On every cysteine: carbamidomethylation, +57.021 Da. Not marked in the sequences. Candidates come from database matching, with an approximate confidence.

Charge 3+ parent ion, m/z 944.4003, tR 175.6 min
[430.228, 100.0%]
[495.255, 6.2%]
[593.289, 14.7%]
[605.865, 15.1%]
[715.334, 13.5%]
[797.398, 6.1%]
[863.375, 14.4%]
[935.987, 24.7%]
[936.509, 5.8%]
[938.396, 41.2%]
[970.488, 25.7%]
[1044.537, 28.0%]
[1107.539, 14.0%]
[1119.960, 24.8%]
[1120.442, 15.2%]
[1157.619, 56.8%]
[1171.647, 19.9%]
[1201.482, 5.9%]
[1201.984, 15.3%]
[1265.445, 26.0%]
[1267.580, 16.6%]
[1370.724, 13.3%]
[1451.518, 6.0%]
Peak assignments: 430.228 is y4; 593.289 is y5 +Y; 970.488 is y8 +TLY; 1107.539 is y9 +H; 1267.580 is y10 +C; 1265.445 is b10; 1451.518 is b11 +W; 1119.960 is b17++; 1201.482 is b18++ +Y; 938.396 is precursor-H2O+++; 1201.984 is b18++ isotope
Putative peptide: EDFEDRDDENWLCHTLYYPGEK (confidence 0.90)
PTMs: only the fixed ones; Calculated monoisotopic mass: 2830.1817 Da; Mass error: -0.9 ppm; Explained intensity: 57%; Cleavages seen: 7 of 21; Protein: Succinate dehydrogenase flavoprotein subunit (sdhA, Q88FA7); Organism: Pseudomonas putida; Measured neutral mass: 2830.179 Da

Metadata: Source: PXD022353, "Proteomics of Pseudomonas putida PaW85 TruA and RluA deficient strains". The sample is from Pseudomonas putida KT2440. Enzymatic digestion was performed using trypsin. Spectrometer: LTQ Orbitrap XL.